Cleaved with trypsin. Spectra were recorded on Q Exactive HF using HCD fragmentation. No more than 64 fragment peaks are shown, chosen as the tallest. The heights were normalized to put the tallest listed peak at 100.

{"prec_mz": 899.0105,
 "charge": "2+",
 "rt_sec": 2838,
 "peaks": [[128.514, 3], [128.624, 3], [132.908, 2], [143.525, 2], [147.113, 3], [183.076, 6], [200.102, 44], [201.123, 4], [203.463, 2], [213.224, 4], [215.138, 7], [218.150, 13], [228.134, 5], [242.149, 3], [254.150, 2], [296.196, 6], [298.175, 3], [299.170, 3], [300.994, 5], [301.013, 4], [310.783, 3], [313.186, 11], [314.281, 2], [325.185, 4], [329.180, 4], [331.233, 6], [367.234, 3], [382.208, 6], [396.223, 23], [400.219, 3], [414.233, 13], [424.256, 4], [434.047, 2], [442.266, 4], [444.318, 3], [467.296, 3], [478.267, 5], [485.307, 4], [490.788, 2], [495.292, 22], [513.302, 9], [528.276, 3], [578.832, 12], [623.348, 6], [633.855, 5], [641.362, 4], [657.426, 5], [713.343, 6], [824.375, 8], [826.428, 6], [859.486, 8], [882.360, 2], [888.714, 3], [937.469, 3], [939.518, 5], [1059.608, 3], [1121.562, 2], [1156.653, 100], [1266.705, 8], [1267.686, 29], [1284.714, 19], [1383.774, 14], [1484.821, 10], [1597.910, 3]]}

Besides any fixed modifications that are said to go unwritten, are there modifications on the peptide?
Yes. Present: lactylation on K8.

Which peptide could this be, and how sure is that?
AQLTVQPK[Lactyl]SDNVLIAK 90%

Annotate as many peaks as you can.
y1 (147.113) | b2-NH3 (183.076) | b2 (200.102) | y2-NH3 (201.123) | LT internal (215.138) | y2 (218.150) | VQ internal (228.134) | QL internal (242.149) | PK[Lactyl] internal (298.175) | b3 (313.186) | VQP internal (325.185) | TVQ internal (329.180) | y3 (331.233) | b4-H2O (396.223) | b4 (414.233) | QLTV internal (442.266) | y4 (444.318) | a5 (485.307) | b5-H2O (495.292) | b5 (513.302) | y10++ (578.832) | b6-H2O (623.348) | y11-H2O++ (633.855) | b6 (641.362) | y6 (657.426) | PK[Lactyl]SDNV internal (713.343) | y8 (859.486) | y9 (1059.608) | y10 (1156.653) | y11-H2O (1266.705) | y11-NH3 (1267.686) | y11 (1284.714) | y12 (1383.774) | y13 (1484.821) | y14 (1597.910)

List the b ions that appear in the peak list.
b2, b3, b4, b5 and b6.